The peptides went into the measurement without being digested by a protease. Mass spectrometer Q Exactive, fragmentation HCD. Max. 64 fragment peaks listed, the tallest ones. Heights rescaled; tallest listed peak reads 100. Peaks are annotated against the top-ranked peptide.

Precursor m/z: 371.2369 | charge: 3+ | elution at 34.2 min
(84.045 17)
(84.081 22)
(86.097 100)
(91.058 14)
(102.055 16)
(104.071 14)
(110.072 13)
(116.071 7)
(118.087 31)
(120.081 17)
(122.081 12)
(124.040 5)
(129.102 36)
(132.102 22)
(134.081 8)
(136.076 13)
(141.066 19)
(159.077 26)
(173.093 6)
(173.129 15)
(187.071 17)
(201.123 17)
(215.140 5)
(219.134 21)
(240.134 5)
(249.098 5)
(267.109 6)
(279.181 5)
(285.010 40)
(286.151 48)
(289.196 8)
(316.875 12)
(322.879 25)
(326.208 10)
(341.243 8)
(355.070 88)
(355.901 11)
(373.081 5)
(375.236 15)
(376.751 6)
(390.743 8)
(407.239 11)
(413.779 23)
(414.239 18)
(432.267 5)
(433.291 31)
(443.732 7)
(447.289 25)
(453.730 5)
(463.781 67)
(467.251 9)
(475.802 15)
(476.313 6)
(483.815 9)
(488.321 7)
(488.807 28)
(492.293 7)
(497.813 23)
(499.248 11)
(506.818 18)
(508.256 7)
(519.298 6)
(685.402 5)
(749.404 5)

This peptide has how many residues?
It has 9 residues.

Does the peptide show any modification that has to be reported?
No reportable modification.

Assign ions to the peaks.
118.087: y1; 219.134: y2; 413.779: y7^2; 286.151: b2; 390.743: b6^2; 447.289: b7^2; 497.813: b8^2; 201.123: y2-18; 488.807: b8-18^2; 84.045: immonium E-18; 84.081: immonium K-17; 86.097: immonium L/I; 102.055: immonium E

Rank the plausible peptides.
REPRKIITV [0.95]

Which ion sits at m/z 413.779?
m/z 413.779 = y7^2; the last 7 residues (PRKIITV), charge 2+.

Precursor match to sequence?
The error is +1.4 ppm, given a calculated m/z of 371.2364.

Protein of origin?
Eukaryotic translation initiation factor 4 gamma 3 (EIF4G3, O43432), residues 710 to 718.